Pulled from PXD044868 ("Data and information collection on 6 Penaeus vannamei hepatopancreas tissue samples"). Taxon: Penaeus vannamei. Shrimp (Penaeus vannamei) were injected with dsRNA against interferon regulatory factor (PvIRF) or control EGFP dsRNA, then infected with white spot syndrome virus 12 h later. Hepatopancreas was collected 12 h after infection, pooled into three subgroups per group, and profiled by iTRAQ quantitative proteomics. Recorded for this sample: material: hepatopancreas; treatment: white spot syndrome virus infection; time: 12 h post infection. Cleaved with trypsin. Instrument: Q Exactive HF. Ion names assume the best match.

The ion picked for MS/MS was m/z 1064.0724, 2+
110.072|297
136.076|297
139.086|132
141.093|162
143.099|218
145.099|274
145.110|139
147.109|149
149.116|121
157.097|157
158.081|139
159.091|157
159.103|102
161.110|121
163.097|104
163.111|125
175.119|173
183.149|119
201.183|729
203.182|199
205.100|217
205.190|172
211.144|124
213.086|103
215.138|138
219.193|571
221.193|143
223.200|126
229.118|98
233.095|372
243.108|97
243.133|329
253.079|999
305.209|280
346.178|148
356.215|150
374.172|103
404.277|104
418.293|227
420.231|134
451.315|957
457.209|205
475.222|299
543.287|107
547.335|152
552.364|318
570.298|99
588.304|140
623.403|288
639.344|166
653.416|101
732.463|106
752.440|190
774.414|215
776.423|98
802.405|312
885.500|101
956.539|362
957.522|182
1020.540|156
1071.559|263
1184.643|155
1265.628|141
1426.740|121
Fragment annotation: 451.315 (y1), 552.364 (y2), 623.403 (y3), 752.440 (y4), 956.539 (y6), 1071.559 (y7), 1184.643 (y8), 1426.740 (y10), 233.095 (b2), 346.178 (b3), 475.222 (b4), 588.304 (b5), 457.209 (b4-H2O), 570.298 (b5-H2O), 205.100 (a2), 356.215 (internal LEL), 374.172 (internal MLE), 305.209 (intact tag)
Likeliest peptide: TMLELLNQLDGFEATK(+304.21)
P(correct): 99%
Mass error: +3.1 ppm
Explained intensity: 34%
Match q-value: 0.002
Species: Penaeus vannamei
Measured neutral mass: 2126.130 Da
Stretches of unproven order: T1-M2, N7-Q8, G11-F12